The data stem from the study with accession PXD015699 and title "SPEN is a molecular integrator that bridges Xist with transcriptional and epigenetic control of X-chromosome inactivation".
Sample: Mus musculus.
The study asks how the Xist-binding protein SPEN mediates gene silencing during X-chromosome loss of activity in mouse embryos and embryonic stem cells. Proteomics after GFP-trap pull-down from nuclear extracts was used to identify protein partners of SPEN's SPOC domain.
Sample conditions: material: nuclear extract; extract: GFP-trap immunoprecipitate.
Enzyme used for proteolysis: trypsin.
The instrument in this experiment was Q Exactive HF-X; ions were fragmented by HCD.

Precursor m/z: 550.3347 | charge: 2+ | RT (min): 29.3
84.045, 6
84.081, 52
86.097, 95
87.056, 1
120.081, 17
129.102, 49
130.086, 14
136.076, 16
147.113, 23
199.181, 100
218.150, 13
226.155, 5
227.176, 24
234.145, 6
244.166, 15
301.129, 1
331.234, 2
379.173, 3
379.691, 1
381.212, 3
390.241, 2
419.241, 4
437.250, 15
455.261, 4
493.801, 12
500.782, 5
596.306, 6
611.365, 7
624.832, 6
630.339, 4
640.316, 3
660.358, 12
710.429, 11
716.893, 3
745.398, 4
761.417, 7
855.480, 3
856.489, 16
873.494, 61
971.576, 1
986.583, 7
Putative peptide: LIYVRPNPK (0.99)
PTMs: none | Monoisotopic mass: 1098.6550 Da | Precursor mass error: -0.1 ppm | Intensity explained: 81% | Backbone bonds with an ion: 7 of 8 | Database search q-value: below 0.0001 | Taxon: Mus musculus | Observed mass: 1098.655 Da
Fragment matches: 84.081 [immonium K-NH3], 86.097 [immonium L/I], 87.056 [immonium N], 129.102 [y1-H2O], 130.086 [y1-NH3], 136.076 [immonium Y], 147.113 [y1], 199.181 [a2], 226.155 [y2-H2O], 227.176 [b2], 244.166 [y2], 390.241 [b3], 419.241 [internal YVR], 437.250 [y7++], 455.261 [y4], 493.801 [y8++], 611.365 [y5], 710.429 [y6], 873.494 [y7], 986.583 [y8]